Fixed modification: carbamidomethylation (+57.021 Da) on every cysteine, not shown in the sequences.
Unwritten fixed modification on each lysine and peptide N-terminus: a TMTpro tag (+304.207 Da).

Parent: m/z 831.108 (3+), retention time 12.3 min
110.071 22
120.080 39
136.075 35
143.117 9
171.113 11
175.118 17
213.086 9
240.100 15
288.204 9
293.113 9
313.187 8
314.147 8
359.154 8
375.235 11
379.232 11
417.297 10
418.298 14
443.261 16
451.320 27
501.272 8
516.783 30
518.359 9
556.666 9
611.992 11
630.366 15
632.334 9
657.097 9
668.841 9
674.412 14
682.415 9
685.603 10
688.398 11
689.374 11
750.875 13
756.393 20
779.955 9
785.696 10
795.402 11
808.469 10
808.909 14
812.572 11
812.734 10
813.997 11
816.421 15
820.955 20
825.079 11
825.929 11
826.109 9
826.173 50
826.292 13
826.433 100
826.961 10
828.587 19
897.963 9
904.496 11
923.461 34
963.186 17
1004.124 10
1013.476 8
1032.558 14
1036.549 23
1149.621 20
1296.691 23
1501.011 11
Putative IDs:
1) LQQTQEYFIIQYQESLR, 0.99
Modified residues: only the fixed ones | Formula: C107[13C]7H176N26[15N]2O34 | Intensity explained: 29% | Cleavages seen: 12 of 16 | Measured neutral mass: 2490.302 Da | Order taken from the database: T4-E6, Q13-E14
Annotated peaks: 175.118 is y1 +R, 288.204 is y2 +L, 375.235 is y3 +S, 632.334 is y5 +QE, 795.402 is y6 +Y, 923.461 is y7 +Q, 1036.549 is y8 +I, 1149.621 is y9 +I, 1296.691 is y10 +F, 418.298 is b1 +L, 674.412 is b3 +QQ, 1032.558 is b6 +TQE, 518.359 is a2, 359.154 is internal TQE, 120.080 is F immonium, 136.075 is Y immonium

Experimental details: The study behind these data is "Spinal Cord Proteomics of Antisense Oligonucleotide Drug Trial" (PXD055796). The sample was obtained from Homo sapiens. Conditions of this sample: run type: fraction series; material: spinal cord tissue; extract: high-pH reversed-phase peptide fraction; fraction: 87. The sample was digested using trypsin. Instrument: Orbitrap Astral (fragmentation by HCD).